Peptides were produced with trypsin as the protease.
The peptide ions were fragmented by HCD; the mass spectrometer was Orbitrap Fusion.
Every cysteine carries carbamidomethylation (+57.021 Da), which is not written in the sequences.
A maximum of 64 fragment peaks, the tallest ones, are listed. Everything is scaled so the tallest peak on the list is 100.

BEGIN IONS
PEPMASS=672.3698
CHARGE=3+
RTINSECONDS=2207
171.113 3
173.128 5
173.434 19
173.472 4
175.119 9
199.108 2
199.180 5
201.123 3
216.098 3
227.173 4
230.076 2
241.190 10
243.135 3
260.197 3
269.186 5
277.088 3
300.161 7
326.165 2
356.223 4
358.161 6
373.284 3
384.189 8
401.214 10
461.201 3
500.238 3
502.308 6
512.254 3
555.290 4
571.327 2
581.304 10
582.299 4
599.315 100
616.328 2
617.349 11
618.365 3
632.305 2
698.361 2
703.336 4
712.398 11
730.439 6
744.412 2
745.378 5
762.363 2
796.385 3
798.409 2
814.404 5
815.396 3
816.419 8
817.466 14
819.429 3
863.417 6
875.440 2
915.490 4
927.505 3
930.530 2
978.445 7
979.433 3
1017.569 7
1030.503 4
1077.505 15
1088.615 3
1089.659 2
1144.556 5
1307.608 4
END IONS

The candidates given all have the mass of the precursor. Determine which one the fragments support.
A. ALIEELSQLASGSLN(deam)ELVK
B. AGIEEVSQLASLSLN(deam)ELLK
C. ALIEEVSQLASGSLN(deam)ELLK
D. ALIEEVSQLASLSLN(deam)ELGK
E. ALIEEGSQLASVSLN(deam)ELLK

B, peptide AGIEEVSQLASLSLN(deam)ELLK. Matched ions (b and y): 0 for A, 10 for B, 5 for C, 0 for D and 5 for E.

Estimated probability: 95%
Fragment assignments: 171.11 [internal GI], 173.13 [internal SL-28], 201.12 [internal SL], 216.10 [internal SQ], 243.14 [internal IE], 260.20 [y2], 358.16 [internal EEV], 373.28 [y3], 500.24 [b5], 581.30 [b6-18], 599.32 [b6], 617.35 [y5], 730.44 [y6], 796.39 [b8-18], 814.40 [b8], 817.47 [y7], 1017.57 [y9], 1088.62 [y10]